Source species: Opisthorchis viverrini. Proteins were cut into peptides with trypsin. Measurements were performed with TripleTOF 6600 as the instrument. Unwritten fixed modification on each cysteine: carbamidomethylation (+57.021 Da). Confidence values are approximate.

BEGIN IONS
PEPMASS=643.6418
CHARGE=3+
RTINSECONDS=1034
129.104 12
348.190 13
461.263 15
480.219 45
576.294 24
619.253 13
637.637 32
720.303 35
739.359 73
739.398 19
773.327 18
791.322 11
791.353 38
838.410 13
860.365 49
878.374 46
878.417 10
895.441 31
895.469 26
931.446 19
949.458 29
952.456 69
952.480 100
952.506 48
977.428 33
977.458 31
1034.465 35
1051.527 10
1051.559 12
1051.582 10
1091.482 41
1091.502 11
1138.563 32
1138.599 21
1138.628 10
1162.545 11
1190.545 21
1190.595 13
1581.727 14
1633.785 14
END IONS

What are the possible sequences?
1. GTHGEHTASVGGVYDLSNK	99%

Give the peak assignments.
348.190 (y3) | 461.263 (y4) | 576.294 (y5) | 739.359 (y6) | 895.441 (y8) | 952.480 (y9) | 1051.527 (y10) | 1138.563 (y11) | 1633.785 (y16) | 619.253 (b6) | 720.303 (b7) | 791.353 (b8) | 878.374 (b9) | 977.458 (b10) | 1034.465 (b11) | 1091.482 (b12) | 1190.545 (b13) | 1581.727 (b16) | 878.417 (y8-NH3) | 773.327 (b8-H2O) | 860.365 (b9-H2O) | 480.219 (b10-H2O²⁺) | 637.637 (precursor-H2O³⁺)

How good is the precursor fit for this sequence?
m/z (calc) = 643.6414; error = +0.6 ppm.

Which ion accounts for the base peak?
That peak, m/z 952.480, is y9: the last 9 residues (GGVYDLSNK), charge 1+.